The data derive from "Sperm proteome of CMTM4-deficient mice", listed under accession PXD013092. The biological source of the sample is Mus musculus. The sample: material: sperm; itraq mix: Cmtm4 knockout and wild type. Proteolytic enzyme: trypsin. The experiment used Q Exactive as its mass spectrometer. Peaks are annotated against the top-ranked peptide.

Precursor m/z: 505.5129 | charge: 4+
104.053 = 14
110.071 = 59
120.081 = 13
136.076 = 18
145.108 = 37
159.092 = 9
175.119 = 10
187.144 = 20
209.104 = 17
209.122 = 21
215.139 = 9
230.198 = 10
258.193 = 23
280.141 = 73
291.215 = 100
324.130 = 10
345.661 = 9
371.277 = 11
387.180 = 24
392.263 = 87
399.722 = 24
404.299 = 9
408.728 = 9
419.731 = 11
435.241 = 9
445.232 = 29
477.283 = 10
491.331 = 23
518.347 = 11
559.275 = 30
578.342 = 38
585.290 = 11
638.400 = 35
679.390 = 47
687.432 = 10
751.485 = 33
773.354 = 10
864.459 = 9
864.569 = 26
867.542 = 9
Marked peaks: 291.215 [y1], 392.263 [y2], 578.342 [y3], 679.390 [y4], 408.728 [y5 2+], 445.232 [b2], 559.275 [b3], 280.141 [b3 2+], 345.661 [b4 2+], 399.722 [y5-H2O 2+], 435.241 [y6-H2O 2+], 773.354 [b5-H2O], 387.180 [b5-H2O 2+], 187.144 [internal TL-CO], 209.104 [internal AH], 215.139 [internal TL], 324.130 [internal DAH], 104.053 [Imm-M], 110.071 [Imm-H], 136.076 [Imm-Y], 159.092 [Imm-W], 145.108 [tag ion]
Peptide candidates:
#1 (itraq4)-YHNMTLLDAHTWTK(itraq4): 99%
Modified residues: an iTRAQ 4-plex tag on the N-terminus and an iTRAQ 4-plex tag on K14
Formula: C86[13C]6H139N23[15N]2O24S
Monoisotopic mass: 2018.0288 Da
Precursor error: -3.1 ppm
Matched intensity: 70%
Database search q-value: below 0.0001
Protein's organism: Mus musculus
Measured neutral mass: 2018.022 Da
Order taken from the database: Y1-H2, T5-A9